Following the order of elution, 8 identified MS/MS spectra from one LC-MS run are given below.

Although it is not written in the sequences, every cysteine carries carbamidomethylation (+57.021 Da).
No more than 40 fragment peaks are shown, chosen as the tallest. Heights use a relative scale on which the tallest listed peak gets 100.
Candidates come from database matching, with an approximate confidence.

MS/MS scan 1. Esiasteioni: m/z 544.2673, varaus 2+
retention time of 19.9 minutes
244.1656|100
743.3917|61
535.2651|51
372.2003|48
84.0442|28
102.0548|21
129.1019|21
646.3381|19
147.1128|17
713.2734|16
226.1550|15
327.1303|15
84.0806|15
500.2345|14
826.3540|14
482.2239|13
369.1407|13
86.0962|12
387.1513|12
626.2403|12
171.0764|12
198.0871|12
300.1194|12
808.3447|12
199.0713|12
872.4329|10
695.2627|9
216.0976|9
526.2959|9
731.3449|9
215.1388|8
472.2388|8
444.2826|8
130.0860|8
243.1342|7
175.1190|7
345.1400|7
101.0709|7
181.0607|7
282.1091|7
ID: QSEPSDSIPK (prob. 99%)
Species: Pisum sativum
Labelled peaks: Imm-E-H2O = 84.0442, Imm-K-NH3 = 84.0806, Imm-L/I = 86.0962, a1 = 101.0709, Imm-E = 102.0548, y1-H2O = 129.1019, y1-NH3 = 130.0860, y1 = 147.1128, b2-H2O = 198.0871, b2-NH3 = 199.0713, b2 = 216.0976, y2-H2O = 226.1550, y2 = 244.1656, int PSD-H2O = 282.1091, int PSD = 300.1194, b3-H2O = 327.1303, b3 = 345.1400, y7^2+ = 372.2003, int PSDS = 387.1513, y4 = 444.2826, int PSDSI = 500.2345, precursor-H2O^2+ = 535.2651, b6-H2O = 626.2403, y6 = 646.3381, b7-H2O = 713.2734, y7 = 743.3917, b8-H2O = 826.3540, y8 = 872.4329

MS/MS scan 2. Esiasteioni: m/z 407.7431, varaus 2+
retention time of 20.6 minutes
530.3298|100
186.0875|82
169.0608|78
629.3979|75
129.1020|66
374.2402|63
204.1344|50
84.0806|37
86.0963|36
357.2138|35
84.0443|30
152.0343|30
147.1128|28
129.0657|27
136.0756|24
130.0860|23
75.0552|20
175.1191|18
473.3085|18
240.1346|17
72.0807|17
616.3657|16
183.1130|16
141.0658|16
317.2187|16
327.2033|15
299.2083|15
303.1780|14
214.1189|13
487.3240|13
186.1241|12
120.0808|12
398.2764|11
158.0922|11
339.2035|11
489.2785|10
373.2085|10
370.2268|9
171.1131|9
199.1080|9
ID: GQVGVGLGK (prob. 99%)
Species: Pisum sativum
Labelled peaks: Imm-V = 72.0807, Imm-Q-NH3 = 84.0443, Imm-K-NH3 = 84.0806, Imm-L/I = 86.0963, y1-H2O = 129.1020, y1-NH3 = 130.0860, y1 = 147.1128, a2 = 158.0922, b2-NH3 = 169.0608, int GL = 171.1131, b2 = 186.0875, y2-H2O = 186.1241, y2 = 204.1344, int GVG = 214.1189, y3-H2O = 299.2083, y3 = 317.2187, int GVGL = 327.2033, y4-NH3 = 357.2138, y4 = 374.2402, y5 = 473.3085, y6 = 530.3298, y7 = 629.3979

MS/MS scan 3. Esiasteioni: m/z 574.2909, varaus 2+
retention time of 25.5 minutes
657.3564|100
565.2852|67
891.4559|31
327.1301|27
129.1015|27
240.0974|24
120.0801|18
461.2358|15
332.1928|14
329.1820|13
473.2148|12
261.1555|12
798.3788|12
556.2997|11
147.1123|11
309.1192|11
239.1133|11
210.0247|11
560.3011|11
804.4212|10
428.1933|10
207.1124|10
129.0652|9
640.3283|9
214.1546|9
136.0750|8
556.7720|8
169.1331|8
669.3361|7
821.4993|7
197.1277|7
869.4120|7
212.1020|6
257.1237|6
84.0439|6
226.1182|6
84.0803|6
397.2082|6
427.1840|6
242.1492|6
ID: QQSFPVEANK (prob. 99%)
Labelled peaks: Imm-E-H2O = 84.0439, Imm-K-NH3 = 84.0803, Imm-F = 120.0801, y1-H2O = 129.1015, y1 = 147.1123, int PV-CO = 169.1331, int PV = 197.1277, b2-H2O = 239.1133, b2-NH3 = 240.0974, b2 = 257.1237, y2 = 261.1555, b3-NH3 = 327.1301, y6^2+ = 329.1820, y3 = 332.1928, int PVEA = 397.2082, y4 = 461.2358, b4-H2O = 473.2148, y5 = 560.3011, precursor-H2O^2+ = 565.2852, y6-NH3 = 640.3283, y6 = 657.3564, b6-H2O = 669.3361, b7-H2O = 798.3788, y7 = 804.4212, b8-H2O = 869.4120, y8 = 891.4559

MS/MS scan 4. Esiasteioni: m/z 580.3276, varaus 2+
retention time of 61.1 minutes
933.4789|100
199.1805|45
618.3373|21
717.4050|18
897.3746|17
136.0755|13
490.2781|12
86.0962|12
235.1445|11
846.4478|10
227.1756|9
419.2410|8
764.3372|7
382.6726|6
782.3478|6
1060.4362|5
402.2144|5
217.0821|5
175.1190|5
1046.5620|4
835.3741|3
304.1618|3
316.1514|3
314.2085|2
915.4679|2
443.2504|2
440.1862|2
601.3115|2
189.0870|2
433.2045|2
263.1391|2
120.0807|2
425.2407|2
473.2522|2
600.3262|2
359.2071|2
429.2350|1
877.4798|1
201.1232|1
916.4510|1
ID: LISEVQAPFR (prob. 99%)
Species: Pisum sativum
Labelled peaks: Imm-L/I = 86.0962, Imm-F = 120.0807, y1 = 175.1190, int SE-CO = 189.0870, a2 = 199.1805, int IS = 201.1232, int SE = 217.0821, b2 = 227.1756, b3 = 314.2085, int SEV = 316.1514, y6^2+ = 359.2071, y3-NH3 = 402.2144, y3 = 419.2410, b4-H2O = 425.2407, int ISEV = 429.2350, b4 = 443.2504, y4-NH3 = 473.2522, y4 = 490.2781, y5-NH3 = 601.3115, y5 = 618.3373, y6 = 717.4050, y7 = 846.4478, y8-H2O = 915.4679, y8-NH3 = 916.4510, y8 = 933.4789, y9 = 1046.5620

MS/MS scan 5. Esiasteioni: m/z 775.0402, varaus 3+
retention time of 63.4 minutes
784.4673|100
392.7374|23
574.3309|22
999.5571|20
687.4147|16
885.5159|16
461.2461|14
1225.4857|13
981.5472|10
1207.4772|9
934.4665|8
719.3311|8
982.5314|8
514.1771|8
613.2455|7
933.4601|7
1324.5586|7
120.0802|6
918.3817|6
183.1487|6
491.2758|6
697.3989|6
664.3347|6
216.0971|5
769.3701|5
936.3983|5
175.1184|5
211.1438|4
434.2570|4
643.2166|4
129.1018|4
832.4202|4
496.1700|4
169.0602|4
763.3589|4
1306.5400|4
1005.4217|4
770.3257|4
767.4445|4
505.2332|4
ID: EGEDTEKFSSDVNTPLINTAR (prob. 90%)
Species: Pisum sativum
Labelled peaks: Imm-F = 120.0802, b2-H2O = 169.0602, y1 = 175.1184, int PL-CO = 183.1487, int PL = 211.1438, int NT = 216.0971, y7^2+ = 392.7374, y8-H2O^2+ = 434.2570, y4 = 461.2461, y9-H2O^2+ = 491.2758, b5-H2O = 514.1771, y5 = 574.3309, b11^2+ = 613.2455, b6-H2O = 643.2166, y6 = 687.4147, y7-NH3 = 767.4445, precursor-NH3^3+ = 769.3701, b14^2+ = 770.3257, y7 = 784.4673, y8 = 885.5159, b8-H2O = 918.3817, b8 = 936.3983, y9-H2O = 981.5472, y9-NH3 = 982.5314, y9 = 999.5571, b9-H2O = 1005.4217, b11-H2O = 1207.4772, b11 = 1225.4857, b12-H2O = 1306.5400, b12 = 1324.5586

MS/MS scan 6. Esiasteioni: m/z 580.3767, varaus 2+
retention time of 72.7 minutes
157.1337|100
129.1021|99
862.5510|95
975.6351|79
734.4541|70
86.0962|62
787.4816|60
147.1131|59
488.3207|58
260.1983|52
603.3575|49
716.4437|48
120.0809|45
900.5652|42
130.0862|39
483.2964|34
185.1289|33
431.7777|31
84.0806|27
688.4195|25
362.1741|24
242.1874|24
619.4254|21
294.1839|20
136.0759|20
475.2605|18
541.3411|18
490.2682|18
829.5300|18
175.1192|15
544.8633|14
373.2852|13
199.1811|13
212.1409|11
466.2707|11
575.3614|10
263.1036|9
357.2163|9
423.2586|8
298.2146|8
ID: AIIKDFVILK (prob. 99%)
Species: Pisum sativum
Labelled peaks: Imm-K-NH3 = 84.0806, Imm-L/I = 86.0962, Imm-F = 120.0809, y1-H2O = 129.1021, y1-NH3 = 130.0862, y1 = 147.1131, a2 = 157.1337, b2 = 185.1289, y2-H2O = 242.1874, y2 = 260.1983, int DF = 263.1036, b3 = 298.2146, int IKD = 357.2163, int DFV = 362.1741, y3 = 373.2852, y7^2+ = 431.7777, int DFVI = 475.2605, y8^2+ = 488.3207, int KDFV = 490.2682, b5 = 541.3411, y9^2+ = 544.8633, y5 = 619.4254, y6-H2O = 716.4437, y6 = 734.4541, b7 = 787.4816, y7 = 862.5510, b8 = 900.5652, y8 = 975.6351

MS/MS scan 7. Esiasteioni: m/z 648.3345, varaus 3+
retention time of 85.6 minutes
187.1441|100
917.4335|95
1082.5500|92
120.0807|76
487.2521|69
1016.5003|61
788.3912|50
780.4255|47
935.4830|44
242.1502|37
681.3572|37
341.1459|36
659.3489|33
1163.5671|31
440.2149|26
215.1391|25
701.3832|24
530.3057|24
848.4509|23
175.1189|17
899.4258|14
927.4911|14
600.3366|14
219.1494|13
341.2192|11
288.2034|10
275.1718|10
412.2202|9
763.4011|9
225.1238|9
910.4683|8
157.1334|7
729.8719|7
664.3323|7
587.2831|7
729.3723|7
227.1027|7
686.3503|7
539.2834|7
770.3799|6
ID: LQVPENVFVEEENQLR (prob. 99%)
Species: Pisum sativum
Labelled peaks: Imm-F = 120.0807, y1 = 175.1189, b2-NH3 = 225.1238, int PE = 227.1027, b2 = 242.1502, y2 = 288.2034, int PEN = 341.1459, b3 = 341.2192, int VPEN = 440.2149, y4 = 530.3057, int PENVF = 587.2831, y5 = 659.3489, b6-NH3 = 664.3323, b6 = 681.3572, int PENVFV = 686.3503, b7-NH3 = 763.4011, y6-H2O = 770.3799, b7 = 780.4255, y6 = 788.3912, y7-H2O = 899.4258, b8-NH3 = 910.4683, y7 = 917.4335, b8 = 927.4911, y8 = 1016.5003, y9 = 1163.5671
Likely interfering peptide: TIFSFTLPDQK, charge 2, m/z 648.85; its peaks: b2 = 215.1391, y2 = 275.1718, y4 = 487.2521, y5 = 600.3366, y6 = 701.3832, y7 = 848.4509, y8 = 935.4830, y9 = 1082.5500

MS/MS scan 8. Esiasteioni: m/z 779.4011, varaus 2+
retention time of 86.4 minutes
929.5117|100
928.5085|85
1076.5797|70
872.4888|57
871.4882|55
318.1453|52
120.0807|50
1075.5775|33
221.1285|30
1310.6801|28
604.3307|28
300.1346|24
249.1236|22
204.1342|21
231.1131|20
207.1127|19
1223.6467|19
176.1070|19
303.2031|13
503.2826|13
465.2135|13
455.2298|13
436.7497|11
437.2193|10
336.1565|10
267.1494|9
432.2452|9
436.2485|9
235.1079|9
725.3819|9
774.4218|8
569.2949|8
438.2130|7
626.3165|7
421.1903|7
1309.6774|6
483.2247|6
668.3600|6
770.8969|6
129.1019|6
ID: FTSFFGPGITAEVGK (prob. 99%)
Species: Pisum sativum
Labelled peaks: Imm-F = 120.0807, y1-H2O = 129.1019, y2 = 204.1342, int SF-CO = 207.1127, a2 = 221.1285, b2-H2O = 231.1131, int SF = 235.1079, b2 = 249.1236, y3 = 303.2031, b3-H2O = 318.1453, b3 = 336.1565, y4 = 432.2452, y9^2+ = 436.2485, a4 = 455.2298, b4-H2O = 465.2135, b4 = 483.2247, y5 = 503.2826, int PGITAE = 569.2949, y6 = 604.3307, y9 = 871.4882, y9 isotope = 872.4888, y10 = 928.5085, y10 isotope = 929.5117, y11 = 1075.5775, y13 = 1309.6774

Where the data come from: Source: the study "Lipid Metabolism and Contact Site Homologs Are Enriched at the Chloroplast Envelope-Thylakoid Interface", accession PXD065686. Sample source (organism): Lathyrus oleraceus. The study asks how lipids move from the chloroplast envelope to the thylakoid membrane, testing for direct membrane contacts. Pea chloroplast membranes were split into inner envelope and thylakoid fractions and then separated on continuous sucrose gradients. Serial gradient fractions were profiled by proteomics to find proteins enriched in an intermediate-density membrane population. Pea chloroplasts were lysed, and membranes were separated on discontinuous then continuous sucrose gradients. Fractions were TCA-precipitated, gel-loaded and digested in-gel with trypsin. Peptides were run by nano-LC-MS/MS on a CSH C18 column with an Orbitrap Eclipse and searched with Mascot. Sample details: material: chloroplast membrane fraction; extract: sucrose gradient membrane fraction, in-gel tryptic digest. Digestion: trypsin. The mass spectrometer used for acquisition was Orbitrap Eclipse.